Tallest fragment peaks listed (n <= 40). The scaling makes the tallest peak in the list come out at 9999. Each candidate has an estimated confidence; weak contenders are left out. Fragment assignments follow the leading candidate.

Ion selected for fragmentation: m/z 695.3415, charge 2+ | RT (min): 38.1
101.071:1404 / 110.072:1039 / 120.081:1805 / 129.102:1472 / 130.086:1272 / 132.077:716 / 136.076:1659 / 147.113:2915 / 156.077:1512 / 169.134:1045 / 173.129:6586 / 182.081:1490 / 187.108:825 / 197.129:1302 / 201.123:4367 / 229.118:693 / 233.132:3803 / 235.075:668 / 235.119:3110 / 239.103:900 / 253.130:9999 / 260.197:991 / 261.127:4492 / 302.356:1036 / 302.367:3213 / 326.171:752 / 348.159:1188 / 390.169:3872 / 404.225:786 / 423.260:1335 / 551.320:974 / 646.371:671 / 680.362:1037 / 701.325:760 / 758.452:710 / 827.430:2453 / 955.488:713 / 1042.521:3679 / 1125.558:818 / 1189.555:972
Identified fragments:
m/z 147.113: y(1) +K
m/z 260.197: y(2) +I
m/z 423.260: y(3) +Y
m/z 551.320: y(4) +Q
m/z 680.362: y(5) +E
m/z 827.430: y(6) +F
m/z 955.488: y(7) +Q
m/z 1042.521: y(8) +S
m/z 1189.555: y(9) +M[Oxidation]
m/z 201.123: b(2) +SL
m/z 348.159: b(3) +M[Oxidation]
m/z 129.102: y(1)-H2O
m/z 130.086: y(1)-NH3
m/z 1125.558: y(9)-CH4SO
m/z 173.129: a(2)
m/z 233.132: internal LM[Oxidation]-CO
m/z 235.075: internal M[Oxidation]S
m/z 261.127: internal LM[Oxidation]
m/z 101.071: imm(Q)
m/z 120.081: imm(F)
m/z 136.076: imm(Y)
ID: SLM[Oxidation]SQFEQYIK (0.99)
Theoretical neutral mass: 1388.6646 Da
Mass error: +2.8 ppm
Matched intensity: 56%
From protein: Lon protease (lon, A0A128JGR0)
Protein positions: 142-152
Protein's organism: Legionella pneumophila
Measured neutral mass: 1388.668 Da

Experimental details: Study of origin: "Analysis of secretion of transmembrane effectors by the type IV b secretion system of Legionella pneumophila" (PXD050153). This one is from Legionella pneumophila. Digestion protease: trypsin. Precursors were fragmented using HCD; instrument: Q Exactive.